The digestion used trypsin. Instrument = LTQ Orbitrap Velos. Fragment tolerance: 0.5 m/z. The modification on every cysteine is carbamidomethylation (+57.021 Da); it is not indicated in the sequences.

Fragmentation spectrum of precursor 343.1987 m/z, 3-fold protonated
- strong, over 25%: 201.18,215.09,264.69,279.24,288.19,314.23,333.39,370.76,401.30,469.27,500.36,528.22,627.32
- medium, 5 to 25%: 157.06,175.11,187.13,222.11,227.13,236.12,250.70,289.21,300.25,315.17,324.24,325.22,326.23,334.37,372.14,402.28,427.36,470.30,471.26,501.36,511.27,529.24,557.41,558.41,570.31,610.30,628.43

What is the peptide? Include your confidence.
AGENVGVLLR [secure, 99%]

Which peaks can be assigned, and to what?
y1 175.11
y3++ 201.18
b5-H2O++ 227.13
b5++ 236.12
y4++ 250.70
b6++ 264.69
y5++ 279.24
y2 288.19
b7++ 314.23
b8++ 370.76
b4 372.14
y3 401.30
y3 M+1 402.28
b9++ 427.36
y4 500.36
y4 M+1 501.36
b6-NH3 511.27
b6 528.22
b6 M+1 529.24
y5 557.41
y5 M+1 558.41
b7-NH3 610.30
b7 627.32
b7 M+1 628.43